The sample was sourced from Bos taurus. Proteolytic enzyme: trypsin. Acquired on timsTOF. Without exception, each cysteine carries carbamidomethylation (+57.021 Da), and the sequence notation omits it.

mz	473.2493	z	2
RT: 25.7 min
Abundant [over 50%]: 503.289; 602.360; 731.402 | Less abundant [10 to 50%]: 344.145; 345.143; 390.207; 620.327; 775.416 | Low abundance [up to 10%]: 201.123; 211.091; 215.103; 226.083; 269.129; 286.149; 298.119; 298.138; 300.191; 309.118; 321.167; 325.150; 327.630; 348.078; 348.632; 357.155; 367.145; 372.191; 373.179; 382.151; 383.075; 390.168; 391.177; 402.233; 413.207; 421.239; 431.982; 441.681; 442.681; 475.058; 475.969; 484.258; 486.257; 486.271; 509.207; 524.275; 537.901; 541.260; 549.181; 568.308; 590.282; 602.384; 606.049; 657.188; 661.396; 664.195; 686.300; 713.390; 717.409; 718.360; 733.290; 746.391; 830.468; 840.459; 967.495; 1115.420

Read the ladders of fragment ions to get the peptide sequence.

The precursor is at m/z 473.2493, its charge is 2+, and its neutral mass is 944.484 Da.

y ions: C-terminus first, starting mass water plus a proton (19.018):
y(n) 390.207: +371.189 = an open gap
y(n) 503.289: +113.082 = L/I
y(n) 602.360: +99.071 = V
y(n) 731.402: +129.042 = E
y(n) 830.468: +99.066 = V
From the final y ion to the whole peptide (MH+): 115.02 = D

b fragments, read from the N-terminus, starting with one proton (1.007):
b2 215.103: +214.096 = a gap consistent with D + V
b3 344.145: +129.042 = E

What the steps support is DVEVL<gap 371.189>; they leave the rest open. L stands for leucine or isoleucine, which have the same mass.

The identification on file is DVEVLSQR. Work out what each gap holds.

SQR accounts for the 371.189 gap (calc. 371.192).
Peptide mass: 944.493 Da (calculated).

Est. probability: 99%
Peak identities: 390.21 = y3, 503.29 = y4, 602.36 = y5, 731.40 = y6, 830.47 = y7, 215.10 = b2, 344.15 = b3, 286.15 = y2-NH3, 373.18 = y3-NH3, 486.27 = y4-NH3, 713.39 = y6-H2O, 201.12 = internal LS, 300.19 = internal VLS